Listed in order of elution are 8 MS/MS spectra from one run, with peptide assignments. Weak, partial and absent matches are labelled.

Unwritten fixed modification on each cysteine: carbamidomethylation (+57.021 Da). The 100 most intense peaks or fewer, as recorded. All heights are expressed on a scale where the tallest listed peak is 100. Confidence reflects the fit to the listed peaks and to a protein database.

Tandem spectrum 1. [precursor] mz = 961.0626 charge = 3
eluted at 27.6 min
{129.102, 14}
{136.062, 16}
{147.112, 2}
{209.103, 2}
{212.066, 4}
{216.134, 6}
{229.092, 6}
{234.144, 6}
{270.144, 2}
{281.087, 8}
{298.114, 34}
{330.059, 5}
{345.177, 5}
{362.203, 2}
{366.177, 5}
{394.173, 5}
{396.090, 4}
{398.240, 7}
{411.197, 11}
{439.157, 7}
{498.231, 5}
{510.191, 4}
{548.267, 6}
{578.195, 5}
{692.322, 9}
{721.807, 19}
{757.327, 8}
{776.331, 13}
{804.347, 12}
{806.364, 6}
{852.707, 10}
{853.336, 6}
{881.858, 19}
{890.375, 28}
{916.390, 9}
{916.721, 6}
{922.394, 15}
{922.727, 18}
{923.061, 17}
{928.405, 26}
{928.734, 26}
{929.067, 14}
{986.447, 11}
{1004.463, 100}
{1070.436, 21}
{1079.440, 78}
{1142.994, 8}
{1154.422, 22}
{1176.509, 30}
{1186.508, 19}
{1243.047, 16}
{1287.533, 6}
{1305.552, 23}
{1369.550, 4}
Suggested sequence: NNS[Phospho]LSKPDDSTEAHEGDPTNGSGEQSK (0.98)
Source protein: SAM domain-containing protein SAMSN-1 (SAMSN1, Q9NSI8)
Protein's organism: Homo sapiens
Precursor neutral mass: 2880.166 Da
Identified fragments: y10 at 1004.46 | y21++ at 1079.44 | b3-H3PO4 at 298.11 | y12 at 1176.51 | y9-NH3 at 890.38 | parent-H3PO4+++ isotope at 928.73 | parent-H3PO4+++ at 928.41 | y13 at 1305.55 | y21-H2O++ at 1070.44 | y14++ at 721.81 | y1-H2O at 129.10 | parent-H3PO4+++ 2nd isotope at 929.07 | b15-H3PO4++ at 804.35 | b4-H3PO4 at 411.20 | y10-H2O at 986.45 | y7 at 692.32 | y15++ at 757.33 | internal S[Phospho]L at 281.09 | internal HEGD at 439.16 | b15++ at 853.34 | b2 at 229.09 | y8 at 806.36 | y5 at 548.27 | y13-H2O at 1287.53 | y2-H2O at 216.13 | y2 at 234.14 | b5-H2O at 578.20 | b5-H3PO4 at 498.23 | y3-NH3 at 345.18 | b3 at 396.09 | b2-NH3 at 212.07 | y3 at 362.20 | internal AH at 209.10 | y1 at 147.11

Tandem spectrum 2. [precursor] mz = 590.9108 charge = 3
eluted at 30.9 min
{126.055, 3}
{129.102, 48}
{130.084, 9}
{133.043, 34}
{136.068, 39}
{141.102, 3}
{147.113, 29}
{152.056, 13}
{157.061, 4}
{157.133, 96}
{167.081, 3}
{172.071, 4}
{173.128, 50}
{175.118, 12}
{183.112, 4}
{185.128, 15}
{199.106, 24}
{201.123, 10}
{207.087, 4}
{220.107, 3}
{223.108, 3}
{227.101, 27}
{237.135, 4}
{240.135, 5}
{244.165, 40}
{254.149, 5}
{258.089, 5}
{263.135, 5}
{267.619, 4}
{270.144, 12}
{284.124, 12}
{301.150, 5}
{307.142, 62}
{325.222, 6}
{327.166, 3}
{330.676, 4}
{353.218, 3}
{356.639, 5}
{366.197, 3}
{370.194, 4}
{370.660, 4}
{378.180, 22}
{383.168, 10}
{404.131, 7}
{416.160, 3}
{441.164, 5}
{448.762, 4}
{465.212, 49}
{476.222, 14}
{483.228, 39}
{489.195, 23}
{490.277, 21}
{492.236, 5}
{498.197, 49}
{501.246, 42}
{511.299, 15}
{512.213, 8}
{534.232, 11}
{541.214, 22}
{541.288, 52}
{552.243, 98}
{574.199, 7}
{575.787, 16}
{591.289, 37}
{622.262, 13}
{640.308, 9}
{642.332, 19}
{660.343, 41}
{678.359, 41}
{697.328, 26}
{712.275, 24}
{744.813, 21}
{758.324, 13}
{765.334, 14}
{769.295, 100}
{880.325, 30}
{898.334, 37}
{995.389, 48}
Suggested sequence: AIS[Phospho]VHSTPEGCSSACK (0.95)
Source protein: Insulin-like growth factor 2 mRNA-binding protein 1 (IGF2BP1, Q9NZI8)
Protein's organism: Homo sapiens
Precursor neutral mass: 1769.711 Da
Identified fragments: y7 at 769.30 | y5 at 552.24 | a2 at 157.13 | y2 at 307.14 | y9++ at 498.20 | y4 at 465.21 | y1-H2O at 129.10 | y9 at 995.39 | b7-H3PO4 at 678.36 | y8 at 898.33 | imm C(cam) at 133.04 | y8-H2O at 880.33 | y1 at 147.11 | internal PE at 227.10 | y6 at 712.28 | internal TP at 199.11 | y9-H2O++ at 489.20 | y3 at 378.18 | y14-H3PO4++ at 744.81 | b5-H3PO4 at 490.28 | b2 at 185.13 | b7-H2O at 758.32 | internal PEG at 284.12 | y5-H2O at 534.23 | y1-NH3 at 130.08 | internal S[Phospho]VH at 404.13 | b3-H3PO4 at 254.15 | y8-NH3++ at 441.16 | y6++ at 356.64 | internal VH at 237.14 | y5-H2O++ at 267.62 | b4-H3PO4 at 353.22

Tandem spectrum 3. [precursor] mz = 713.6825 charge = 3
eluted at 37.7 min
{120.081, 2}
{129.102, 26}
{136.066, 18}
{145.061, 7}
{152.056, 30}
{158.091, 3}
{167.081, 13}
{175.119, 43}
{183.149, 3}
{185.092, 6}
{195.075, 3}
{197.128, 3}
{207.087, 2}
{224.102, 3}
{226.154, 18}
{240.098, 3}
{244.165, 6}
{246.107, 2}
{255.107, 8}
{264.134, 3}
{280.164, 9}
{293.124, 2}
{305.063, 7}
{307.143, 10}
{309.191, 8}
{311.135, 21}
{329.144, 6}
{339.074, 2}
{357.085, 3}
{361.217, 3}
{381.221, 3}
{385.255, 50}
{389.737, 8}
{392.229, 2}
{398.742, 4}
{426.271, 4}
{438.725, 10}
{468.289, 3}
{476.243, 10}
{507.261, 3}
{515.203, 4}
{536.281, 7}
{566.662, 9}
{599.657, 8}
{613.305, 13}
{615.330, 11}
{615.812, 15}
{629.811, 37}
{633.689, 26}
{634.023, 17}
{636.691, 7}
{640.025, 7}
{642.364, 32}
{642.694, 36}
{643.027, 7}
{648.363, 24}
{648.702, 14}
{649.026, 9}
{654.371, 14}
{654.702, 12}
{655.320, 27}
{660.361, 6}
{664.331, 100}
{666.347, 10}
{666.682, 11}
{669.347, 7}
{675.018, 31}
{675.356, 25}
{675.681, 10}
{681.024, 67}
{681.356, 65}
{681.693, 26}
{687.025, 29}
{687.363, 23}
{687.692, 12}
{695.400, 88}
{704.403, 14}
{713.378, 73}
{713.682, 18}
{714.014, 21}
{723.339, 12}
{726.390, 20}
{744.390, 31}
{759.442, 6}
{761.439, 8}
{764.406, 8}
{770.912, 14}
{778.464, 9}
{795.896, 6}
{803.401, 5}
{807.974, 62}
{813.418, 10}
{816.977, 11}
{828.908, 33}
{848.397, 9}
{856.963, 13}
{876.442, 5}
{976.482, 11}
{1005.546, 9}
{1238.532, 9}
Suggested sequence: SGTT[Phospho]PKPVINSTPGRT[Phospho]PLR (0.95)
Source protein: Cell division cycle 5-like protein (CDC5L, Q99459)
Protein's organism: Homo sapiens
Precursor neutral mass: 2138.026 Da
Identified fragments: y13-H3PO4++ at 695.40 | parent-H3PO4+++ at 681.02 | parent-H3PO4+++ isotope at 681.36 | y15-H3PO4++ at 807.97 | y3 at 385.26 | y1 at 175.12 | b16-H3PO4++ at 828.91 | y13++ at 744.39 | parent-H3PO4+++ 2nd isotope at 681.69 | parent+++ isotope at 714.01 | parent+++ at 713.68 | y15++ at 856.96 | y7++ at 438.73 | b8 at 848.40 | y7-H3PO4 at 778.46 | y7-H3PO4++ at 389.74 | b2 at 145.06 | b4-H3PO4 at 329.14 | y14-H3PO4++ at 759.44 | y7 at 876.44 | y4-H3PO4 at 468.29 | y1-NH3 at 158.09 | b3 at 246.11

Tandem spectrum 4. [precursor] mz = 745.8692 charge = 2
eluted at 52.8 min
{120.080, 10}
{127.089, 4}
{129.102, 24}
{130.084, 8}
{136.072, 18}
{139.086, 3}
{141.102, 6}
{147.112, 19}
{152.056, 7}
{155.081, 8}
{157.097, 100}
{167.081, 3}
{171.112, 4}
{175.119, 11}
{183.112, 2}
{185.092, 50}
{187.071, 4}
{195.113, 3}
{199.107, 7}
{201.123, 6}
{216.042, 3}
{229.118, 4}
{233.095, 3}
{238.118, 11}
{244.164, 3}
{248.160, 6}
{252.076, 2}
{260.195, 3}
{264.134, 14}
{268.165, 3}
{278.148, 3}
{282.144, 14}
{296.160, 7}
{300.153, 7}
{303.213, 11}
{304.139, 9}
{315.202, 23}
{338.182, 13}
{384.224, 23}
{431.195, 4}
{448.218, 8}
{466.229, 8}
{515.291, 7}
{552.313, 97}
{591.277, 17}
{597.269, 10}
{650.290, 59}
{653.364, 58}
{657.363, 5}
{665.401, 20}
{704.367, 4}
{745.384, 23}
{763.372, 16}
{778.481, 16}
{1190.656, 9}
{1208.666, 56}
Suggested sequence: SPPTTMLLPAS[Phospho]PAK (0.99)
Source protein: HMG domain-containing protein 4 (HMGXB4, Q9UGU5)
Protein's organism: Homo sapiens
Precursor neutral mass: 1489.724 Da
Identified fragments: a2 at 157.10 | y6-H3PO4 at 552.31 | y6 at 650.29 | y13-H3PO4++ at 653.36 | y12-H3PO4 at 1208.67 | b2 at 185.09 | y1-H2O at 129.10 | y3 at 315.20 | y4-H3PO4 at 384.22 | y7-H3PO4 at 665.40 | y1 at 147.11 | y7 at 763.37 | y8-H3PO4 at 778.48 | b3-H2O at 264.13 | b3 at 282.14 | b6-H2O at 597.27 | b5-H2O at 466.23 | y1-NH3 at 130.08 | internal PT at 199.11 | internal PPT at 296.16 | internal PTT at 300.15 | y2-NH3 at 201.12 | internal PTTMLL at 657.36 | internal PTTM at 431.20 | internal PT-CO at 171.11 | internal PPT-H2O at 278.15 | internal TM at 233.10 | b2-H2O at 167.08 | internal PP at 195.11

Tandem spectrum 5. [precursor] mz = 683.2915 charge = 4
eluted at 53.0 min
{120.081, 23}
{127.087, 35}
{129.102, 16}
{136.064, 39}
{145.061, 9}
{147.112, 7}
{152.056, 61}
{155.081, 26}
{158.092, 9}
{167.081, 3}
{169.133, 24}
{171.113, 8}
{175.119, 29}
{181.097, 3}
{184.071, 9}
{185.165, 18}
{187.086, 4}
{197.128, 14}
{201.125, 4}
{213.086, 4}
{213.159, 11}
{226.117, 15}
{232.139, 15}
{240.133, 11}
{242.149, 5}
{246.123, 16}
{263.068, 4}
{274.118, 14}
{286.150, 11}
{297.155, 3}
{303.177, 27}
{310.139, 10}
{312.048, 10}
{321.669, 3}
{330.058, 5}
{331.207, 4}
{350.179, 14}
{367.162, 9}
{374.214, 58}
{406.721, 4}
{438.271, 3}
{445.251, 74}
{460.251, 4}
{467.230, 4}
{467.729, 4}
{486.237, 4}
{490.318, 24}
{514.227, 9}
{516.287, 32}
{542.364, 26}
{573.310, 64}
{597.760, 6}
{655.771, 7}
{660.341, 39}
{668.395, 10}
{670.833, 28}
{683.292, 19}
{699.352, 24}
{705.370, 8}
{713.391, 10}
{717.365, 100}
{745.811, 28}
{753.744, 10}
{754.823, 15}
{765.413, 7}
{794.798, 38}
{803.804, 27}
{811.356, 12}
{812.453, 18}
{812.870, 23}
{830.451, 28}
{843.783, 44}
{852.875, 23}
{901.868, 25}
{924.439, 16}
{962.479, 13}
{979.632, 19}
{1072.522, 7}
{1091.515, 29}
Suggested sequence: GPPDFS[Phospho]SDEEREPT[Phospho]PVLGSGAAAAGR (0.45); else GPPDFSS[Phospho]DEEREPT[Phospho]PVLGSGAAAAGR (0.30); else GPPDFS[Phospho]S[Phospho]DEEREPTPVLGSGAAAAGR (0.20)
Source protein: Lamina-associated polypeptide 2, isoform alpha (TMPO, P42166)
Protein's organism: Homo sapiens
Precursor neutral mass: 2729.137 Da
Identified fragments, assuming the first: y9 at 717.37 | y5 at 445.25 | y7 at 573.31 | y4 at 374.21 | b14-H2O++ at 843.78 | y8 at 660.34 | a2 at 127.09 | y6 at 516.29 | y1 at 175.12 | y10 at 830.45 | b14-H3PO4++ at 803.80 | y3 at 303.18 | b2 at 155.08 | b16-H3PO4++ at 901.87 | internal PV-CO at 169.13 | y9-H2O at 699.35 | imm F at 120.08 | parent++++ at 683.29 | internal VL-CO at 185.17 | y18++ at 924.44 | y2 at 232.14 | internal PV at 197.13 | y9-H2O++ at 350.18 | internal VL at 213.16 | y3-NH3 at 286.15 | internal PPD at 310.14 | b4 at 367.16 | b5 at 514.23 | y1-NH3 at 158.09 | internal GS at 145.06 | internal LG at 171.11 | internal PD at 213.09 | a5 at 486.24 | y10-H2O++ at 406.72 | y8-H2O++ at 321.67

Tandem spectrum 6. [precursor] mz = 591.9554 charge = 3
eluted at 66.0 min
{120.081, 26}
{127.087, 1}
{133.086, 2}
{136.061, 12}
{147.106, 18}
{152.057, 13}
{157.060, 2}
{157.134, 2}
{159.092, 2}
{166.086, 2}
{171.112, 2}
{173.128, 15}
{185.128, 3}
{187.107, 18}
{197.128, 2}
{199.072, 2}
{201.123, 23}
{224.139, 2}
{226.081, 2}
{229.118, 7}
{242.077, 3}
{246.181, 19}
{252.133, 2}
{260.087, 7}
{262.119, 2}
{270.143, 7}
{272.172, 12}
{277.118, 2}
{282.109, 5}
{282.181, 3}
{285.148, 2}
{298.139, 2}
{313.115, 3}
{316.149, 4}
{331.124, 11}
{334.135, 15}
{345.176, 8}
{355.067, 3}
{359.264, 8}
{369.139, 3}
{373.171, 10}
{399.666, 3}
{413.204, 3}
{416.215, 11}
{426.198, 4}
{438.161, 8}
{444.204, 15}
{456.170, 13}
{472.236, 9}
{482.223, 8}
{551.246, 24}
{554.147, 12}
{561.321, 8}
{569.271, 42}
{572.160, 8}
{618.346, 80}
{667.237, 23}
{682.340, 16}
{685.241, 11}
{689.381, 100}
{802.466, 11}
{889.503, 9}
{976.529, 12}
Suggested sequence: S[Phospho]SSETILSSLAGSDIVK (0.40); else SS[Phospho]SETILSSLAGSDIVK (0.35); else SSS[Phospho]ETILSSLAGSDIVK (0.20)
Source protein: Cerebellar degeneration-related protein 2 (CDR2, Q01850)
Protein's organism: Homo sapiens
Precursor neutral mass: 1772.844 Da
Identified fragments, assuming the first: y7 at 689.38 | y6 at 618.35 | internal LS at 201.12 | b6-H2O at 667.24 | y2 at 246.18 | internal LS-CO at 173.13 | b5-H2O at 554.15 | y10 at 976.53 | y8 at 802.47 | internal AGSD at 331.12 | b6 at 685.24 | internal GSDI at 373.17 | y9 at 889.50 | y5 at 561.32 | b5 at 572.16 | y3 at 359.26 | internal DI at 229.12 | internal GSD at 260.09 | internal SDI at 316.15 | internal GSD-H2O at 242.08 | internal LA at 185.13 | internal LA-CO at 157.13 | b2-H3PO4 at 157.06 | internal SDI-H2O at 298.14

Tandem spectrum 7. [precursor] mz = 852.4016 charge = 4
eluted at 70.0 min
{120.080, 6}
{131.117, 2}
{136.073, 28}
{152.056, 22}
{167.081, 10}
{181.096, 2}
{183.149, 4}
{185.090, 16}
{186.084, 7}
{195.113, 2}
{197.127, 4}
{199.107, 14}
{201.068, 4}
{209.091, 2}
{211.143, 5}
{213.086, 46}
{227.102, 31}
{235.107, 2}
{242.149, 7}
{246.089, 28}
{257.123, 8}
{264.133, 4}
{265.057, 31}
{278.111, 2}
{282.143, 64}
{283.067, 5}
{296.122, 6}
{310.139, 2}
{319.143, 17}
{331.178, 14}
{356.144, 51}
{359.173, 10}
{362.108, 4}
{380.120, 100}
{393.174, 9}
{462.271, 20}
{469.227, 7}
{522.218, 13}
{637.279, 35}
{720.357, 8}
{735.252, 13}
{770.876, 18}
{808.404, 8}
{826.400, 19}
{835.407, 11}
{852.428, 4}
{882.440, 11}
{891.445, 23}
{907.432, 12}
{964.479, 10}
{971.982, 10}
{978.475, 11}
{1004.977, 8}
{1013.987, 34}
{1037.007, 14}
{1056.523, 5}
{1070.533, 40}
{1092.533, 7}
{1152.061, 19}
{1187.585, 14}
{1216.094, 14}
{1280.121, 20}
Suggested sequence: GGMIQTAEQYQFLHHTLALYAGQLPEEPS[Phospho]P (0.90)
Source protein: Tyrosine-protein phosphatase non-receptor type 7 (PTPN7, P35236)
Protein's organism: Homo sapiens
Precursor neutral mass: 3405.577 Da
Identified fragments: y3 at 380.12 | y3-H3PO4 at 282.14 | internal PEE at 356.14 | b19++ at 1070.53 | y6-H3PO4 at 637.28 | b18++ at 1013.99 | internal PE at 227.10 | y2-H2O at 265.06 | imm Y at 136.07 | b3 at 246.09 | b24+++ at 891.45 | b23++ at 1280.12 | b20++ at 1152.06 | y2-H3PO4 at 185.09 | b22++ at 1216.09 | b21++ at 1187.59 | internal PE-CO at 199.11 | a4 at 331.18 | y6 at 735.25 | b17++ at 978.48 | b4 at 359.17 | internal AGQ at 257.12 | b18-H2O++ at 1004.98 | internal GQ at 186.08 | internal LPEE at 469.23 | internal IQ at 242.15 | imm F at 120.08 | internal LP at 211.14 | y2 at 283.07 | y3-H2O at 362.11 | internal LP-CO at 183.15 | internal YA at 235.11 | internal PE-H2O at 209.09

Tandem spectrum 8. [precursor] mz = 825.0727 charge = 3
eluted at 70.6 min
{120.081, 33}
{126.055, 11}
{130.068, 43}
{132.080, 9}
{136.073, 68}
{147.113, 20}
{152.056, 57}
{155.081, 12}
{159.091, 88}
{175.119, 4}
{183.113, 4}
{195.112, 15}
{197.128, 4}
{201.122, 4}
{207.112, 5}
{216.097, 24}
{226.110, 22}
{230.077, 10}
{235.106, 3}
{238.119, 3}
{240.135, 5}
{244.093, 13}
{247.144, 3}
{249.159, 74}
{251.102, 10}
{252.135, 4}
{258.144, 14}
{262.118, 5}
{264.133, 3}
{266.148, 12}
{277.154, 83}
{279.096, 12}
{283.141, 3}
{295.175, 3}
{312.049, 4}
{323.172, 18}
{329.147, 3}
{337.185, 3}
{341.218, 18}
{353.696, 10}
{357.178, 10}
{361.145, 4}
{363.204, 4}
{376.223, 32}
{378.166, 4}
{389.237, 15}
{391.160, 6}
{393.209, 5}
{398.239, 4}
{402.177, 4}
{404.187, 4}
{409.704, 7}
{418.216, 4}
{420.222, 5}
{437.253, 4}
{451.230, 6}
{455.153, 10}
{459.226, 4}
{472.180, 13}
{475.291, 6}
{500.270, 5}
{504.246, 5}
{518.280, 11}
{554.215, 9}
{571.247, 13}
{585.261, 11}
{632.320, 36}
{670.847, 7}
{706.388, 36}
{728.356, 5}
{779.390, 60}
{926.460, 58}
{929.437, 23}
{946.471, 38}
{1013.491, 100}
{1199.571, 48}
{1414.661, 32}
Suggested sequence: YLVVNDNQISQWSFFNELEK (0.99)
Source protein: Tubulin-specific chaperone E (TBCE, Q15813)
Protein's organism: Homo sapiens
Precursor neutral mass: 2472.196 Da
Identified fragments: y8 at 1013.49 | imm W at 159.09 | b2 at 277.15 | a2 at 249.16 | imm Y at 136.07 | y6 at 779.39 | y7 at 926.46 | y9 at 1199.57 | y2-NH3++ at 130.07 | y5 at 632.32 | imm F at 120.08 | b3 at 376.22 | y11 at 1414.66 | internal SQ at 216.10 | b8-NH3 at 929.44 | y1 at 147.11 | y3 at 389.24 | y2-H2O at 258.14 | internal NDNQ at 472.18 | internal NE at 244.09 | y4 at 518.28 | internal ND at 230.08 | internal NEL at 357.18 | b4 at 475.29 | internal FNE at 391.16 | internal SF-CO at 207.11 | y4-H2O at 500.27 | internal FNEL at 504.25 | internal FN at 262.12 | internal IS at 201.12 | internal SQW at 402.18 | internal IS-H2O at 183.11 | internal VND at 329.15 | internal SF at 235.11

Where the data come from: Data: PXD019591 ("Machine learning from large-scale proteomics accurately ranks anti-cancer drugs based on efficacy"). In terms of species, the sample is from Homo sapiens. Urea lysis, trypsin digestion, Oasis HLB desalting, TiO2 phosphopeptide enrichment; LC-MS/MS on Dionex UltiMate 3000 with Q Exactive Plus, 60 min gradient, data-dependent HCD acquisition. Experimental condition: material: cancer cell line. Digest: trypsin. Spectra were acquired on Q Exactive Plus.